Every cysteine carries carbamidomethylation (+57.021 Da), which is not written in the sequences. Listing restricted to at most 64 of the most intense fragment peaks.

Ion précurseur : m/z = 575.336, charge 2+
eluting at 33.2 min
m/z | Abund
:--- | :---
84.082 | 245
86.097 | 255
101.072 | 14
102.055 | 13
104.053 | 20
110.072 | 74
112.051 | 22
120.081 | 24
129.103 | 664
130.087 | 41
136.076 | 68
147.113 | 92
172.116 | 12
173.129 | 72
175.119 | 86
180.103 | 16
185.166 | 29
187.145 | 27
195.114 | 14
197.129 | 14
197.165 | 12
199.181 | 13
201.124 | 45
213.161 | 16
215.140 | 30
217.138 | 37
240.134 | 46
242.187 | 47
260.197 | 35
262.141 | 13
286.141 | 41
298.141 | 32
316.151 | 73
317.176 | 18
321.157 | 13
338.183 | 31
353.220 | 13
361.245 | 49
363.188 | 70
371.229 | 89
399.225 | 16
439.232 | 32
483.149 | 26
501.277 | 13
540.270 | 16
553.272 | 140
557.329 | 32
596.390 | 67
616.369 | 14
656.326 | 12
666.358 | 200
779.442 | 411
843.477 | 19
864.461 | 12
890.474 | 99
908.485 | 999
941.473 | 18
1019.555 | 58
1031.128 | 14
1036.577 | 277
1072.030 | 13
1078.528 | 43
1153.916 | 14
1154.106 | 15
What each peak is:
- 84.082: K-17 immonium
- 86.097: L/I immonium
- 102.055: E immonium
- 136.076: Y immonium
- 175.119: y1
- 242.187: b2
- 321.157: y2-17
- 338.183: y2
- 353.220: b3-18
- 371.229: b3
- 439.232: y3
- 553.272: y4
- 666.358: y5
- 779.442: y6
- 890.474: y7-18
- 908.485: y7
- 1019.555: y8-17
- 1036.577: y8
Suggested sequence: IKELLNTYR
Posterior probability: 70%
Alternative assignments: LKEILNTYR [25%]
The sequence fits with Ile and with Leu.
Observed mass: 1148.657 Da

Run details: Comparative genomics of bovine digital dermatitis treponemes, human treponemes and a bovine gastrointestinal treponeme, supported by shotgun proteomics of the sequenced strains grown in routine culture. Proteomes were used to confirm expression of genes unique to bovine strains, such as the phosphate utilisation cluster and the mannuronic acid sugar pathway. Protein cleavage by trypsin. Instrument: Q Exactive.